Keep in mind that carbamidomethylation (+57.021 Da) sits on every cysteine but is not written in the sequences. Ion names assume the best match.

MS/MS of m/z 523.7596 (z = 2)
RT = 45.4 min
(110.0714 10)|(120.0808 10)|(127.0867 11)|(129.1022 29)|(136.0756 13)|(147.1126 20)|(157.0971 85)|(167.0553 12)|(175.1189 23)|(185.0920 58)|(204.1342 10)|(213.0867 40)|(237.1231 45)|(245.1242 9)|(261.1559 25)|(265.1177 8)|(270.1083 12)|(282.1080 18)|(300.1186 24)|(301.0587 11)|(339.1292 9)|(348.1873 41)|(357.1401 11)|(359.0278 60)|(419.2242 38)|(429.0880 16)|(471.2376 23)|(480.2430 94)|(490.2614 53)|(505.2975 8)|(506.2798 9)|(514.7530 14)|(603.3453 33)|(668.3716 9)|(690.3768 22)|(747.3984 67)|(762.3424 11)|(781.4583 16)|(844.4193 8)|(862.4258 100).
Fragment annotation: 862.4258: y10; 480.2430: y11^2; 157.0971: a2; 747.3984: y9; 185.0920: b2; 490.2614: y6; 237.1231: y6-17^2; 348.1873: y4; 213.0867: int. PD; 419.2242: y5; 603.3453: y7; 129.1022: y1-18; 261.1559: y3; 300.1186: b3; 471.2376: y11-18^2; 690.3768: y8; 147.1126: y1; 282.1080: b3-18; 514.7530: prec-18^2; 270.1083: int. PDG; 357.1401: b4; 204.1342: y2; 339.1292: b4-18; 844.4193: y10-18
Best candidate: SPDGSLAASGGK [high, 99%]
Elemental formula: C42H71N13O18; Intensity explained: 79%; Backbone bonds with an ion: 11 of 11; Precursor neutral mass: 1045.505 Da; Stretches of unproven order: none

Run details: Sampled organism(s): Phaffia rhodozyma. Sample conditions: strain: CBS 6938; material: cells; time: 12 h culture; extract: K-ε-GG ubiquitin remnant peptide enrichment. Peptides were generated by digestion with trypsin. Measured on Q Exactive HF-X (HCD).